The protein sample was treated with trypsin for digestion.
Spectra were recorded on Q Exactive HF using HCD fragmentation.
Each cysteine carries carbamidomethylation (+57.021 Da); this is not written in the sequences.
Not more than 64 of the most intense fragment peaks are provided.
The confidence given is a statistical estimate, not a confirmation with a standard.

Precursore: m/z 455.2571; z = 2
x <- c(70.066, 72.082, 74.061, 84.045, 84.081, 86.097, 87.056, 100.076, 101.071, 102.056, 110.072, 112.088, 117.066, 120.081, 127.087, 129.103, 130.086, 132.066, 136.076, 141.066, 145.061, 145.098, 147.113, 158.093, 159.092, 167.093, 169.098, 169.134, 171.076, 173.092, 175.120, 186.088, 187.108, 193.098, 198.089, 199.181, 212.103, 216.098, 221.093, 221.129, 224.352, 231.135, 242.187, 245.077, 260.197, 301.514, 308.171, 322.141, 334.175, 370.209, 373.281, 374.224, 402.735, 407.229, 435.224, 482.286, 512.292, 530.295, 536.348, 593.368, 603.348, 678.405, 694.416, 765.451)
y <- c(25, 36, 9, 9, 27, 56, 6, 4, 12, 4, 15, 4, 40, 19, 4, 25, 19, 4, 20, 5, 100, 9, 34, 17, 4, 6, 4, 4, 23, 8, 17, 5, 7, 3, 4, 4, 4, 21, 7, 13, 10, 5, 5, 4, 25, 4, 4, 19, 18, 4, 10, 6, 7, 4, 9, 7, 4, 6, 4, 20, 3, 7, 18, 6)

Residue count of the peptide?
Residues: 9.

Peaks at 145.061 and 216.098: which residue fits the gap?
Taking the difference yields 71.037, in agreement with alanine (A), residue mass 71.037.

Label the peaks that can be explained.
147.113 y1 +K, 260.197 y2 +L, 373.281 y3 +L, 536.348 y4 +Y, 593.368 y5 +G, 694.416 y6 +T, 765.451 y7 +A, 145.061 b2 +SG, 216.098 b3 +A, 129.103 y1-18, 130.086 y1-17, 242.187 y2-18, 374.224 y7-18^2, 402.735 y8-18^2, 198.089 b3-18, 117.066 a2, 145.098 internal AT-28, 173.092 internal AT, 193.098 internal GY-28, 221.093 internal GY, 322.141 internal TGY, 334.175 internal GYL, 435.224 internal TGYL, 74.061 immonium T, 84.081 immonium K-17, 86.097 immonium L/I, 136.076 immonium Y

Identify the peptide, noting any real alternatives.
SGATGYLLK, 99%